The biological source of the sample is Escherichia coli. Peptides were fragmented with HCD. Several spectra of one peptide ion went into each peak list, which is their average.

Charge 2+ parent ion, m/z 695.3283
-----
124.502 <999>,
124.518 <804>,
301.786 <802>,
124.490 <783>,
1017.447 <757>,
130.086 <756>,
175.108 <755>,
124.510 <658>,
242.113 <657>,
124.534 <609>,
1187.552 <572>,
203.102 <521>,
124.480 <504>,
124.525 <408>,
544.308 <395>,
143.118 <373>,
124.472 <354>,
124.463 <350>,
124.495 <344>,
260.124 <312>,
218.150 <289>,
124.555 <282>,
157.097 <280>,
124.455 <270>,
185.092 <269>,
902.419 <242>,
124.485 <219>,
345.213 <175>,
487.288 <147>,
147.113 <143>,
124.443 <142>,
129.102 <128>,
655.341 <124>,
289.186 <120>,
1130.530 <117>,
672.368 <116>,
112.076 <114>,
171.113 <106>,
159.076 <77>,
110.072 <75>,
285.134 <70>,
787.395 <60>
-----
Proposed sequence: TTGLDS(fo)DQGPTAAK, probability 0.99
PTMs: formylation on S6; Formula: C56H92N16O25; Share of listed intensity explained: 46%; Cleavages seen: 11 of 13; Organism: Escherichia coli
Peak annotations:
y1 +K	147.113
y2 +A	218.150
y3 +A	289.186
y5 +PT	487.288
y6 +G	544.308
y7 +Q	672.368
y8 +D	787.395
y9 +S(fo)	902.419
y10 +D	1017.447
y11 +L	1130.530
y12 +G	1187.552
b2 +TT	203.102
b3 +G	260.124
y1-H2O	129.102
y1-NH3	130.086
y7-NH3	655.341
b2-H2O	185.092
b3-H2O	242.113
a2	175.108
internal GL-CO	143.118
internal TG	159.076
internal GL	171.113